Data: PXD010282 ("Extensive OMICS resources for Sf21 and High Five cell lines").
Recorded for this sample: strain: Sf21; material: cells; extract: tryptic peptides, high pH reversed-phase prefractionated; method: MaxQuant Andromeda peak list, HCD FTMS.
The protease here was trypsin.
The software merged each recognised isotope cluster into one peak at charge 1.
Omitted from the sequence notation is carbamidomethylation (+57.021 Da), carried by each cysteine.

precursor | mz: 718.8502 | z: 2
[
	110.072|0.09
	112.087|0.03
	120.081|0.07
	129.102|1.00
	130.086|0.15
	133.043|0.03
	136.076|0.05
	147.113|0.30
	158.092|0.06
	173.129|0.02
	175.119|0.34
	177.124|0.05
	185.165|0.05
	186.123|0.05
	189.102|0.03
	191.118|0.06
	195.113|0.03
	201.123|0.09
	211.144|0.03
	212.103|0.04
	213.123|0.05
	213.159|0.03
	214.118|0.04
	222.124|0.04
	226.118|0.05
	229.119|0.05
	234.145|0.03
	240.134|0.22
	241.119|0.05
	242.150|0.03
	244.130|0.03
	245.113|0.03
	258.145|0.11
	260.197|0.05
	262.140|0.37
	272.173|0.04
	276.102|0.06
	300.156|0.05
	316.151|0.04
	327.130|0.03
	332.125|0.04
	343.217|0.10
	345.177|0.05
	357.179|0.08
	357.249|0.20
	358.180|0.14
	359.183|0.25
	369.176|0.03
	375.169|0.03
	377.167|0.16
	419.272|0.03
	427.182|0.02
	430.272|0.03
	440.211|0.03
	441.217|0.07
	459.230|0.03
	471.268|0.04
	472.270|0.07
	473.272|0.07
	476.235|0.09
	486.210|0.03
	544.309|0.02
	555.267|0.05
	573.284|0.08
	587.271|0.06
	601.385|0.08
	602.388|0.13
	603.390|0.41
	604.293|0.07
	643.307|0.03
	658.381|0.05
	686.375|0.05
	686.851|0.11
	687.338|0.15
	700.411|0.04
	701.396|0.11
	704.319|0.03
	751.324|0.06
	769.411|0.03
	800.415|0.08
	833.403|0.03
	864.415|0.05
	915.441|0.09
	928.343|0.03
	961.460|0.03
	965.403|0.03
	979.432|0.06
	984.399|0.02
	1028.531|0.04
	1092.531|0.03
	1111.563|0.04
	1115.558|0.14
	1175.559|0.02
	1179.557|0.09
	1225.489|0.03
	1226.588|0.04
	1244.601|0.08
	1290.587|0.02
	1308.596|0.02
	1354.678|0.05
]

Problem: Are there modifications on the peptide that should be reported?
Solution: Yes: oxidation on M7.

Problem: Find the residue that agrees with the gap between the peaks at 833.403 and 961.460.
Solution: The spacing of 128.057 matches glutamine (Q), whose residue mass is 128.059.

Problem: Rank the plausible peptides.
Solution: KESLDIM[+15.9949]QVDDK (prob. 0.99)

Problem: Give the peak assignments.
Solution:
- y1-18, 129.102
- y1-17, 130.086
- y1, 147.113
- b2-18, 240.134
- b2-17, 241.119
- y2-18, 244.130
- y2-17, 245.113
- b2, 258.145
- y2, 262.140
- int SLD, 316.151
- b3, 345.177
- int M[+15.9949]QV, 375.169
- y3, 377.167
- y4, 476.235
- b5, 573.284
- y5-17, 587.271
- y5, 604.293
- a6, 658.381
- b6, 686.375
- prec-64^2+, 686.851
- y6, 751.324
- b7-64, 769.411
- y7-64, 800.415
- b7, 833.403
- y7, 864.415
- y8-64, 915.441
- b8, 961.460
- y8, 979.432
- y9-64, 1028.531
- y9, 1092.531
- b10-64, 1111.563
- y10-64, 1115.558
- b10, 1175.559
- y10, 1179.557
- b11-64, 1226.588
- y11-64, 1244.601
- b11, 1290.587
- y11, 1308.596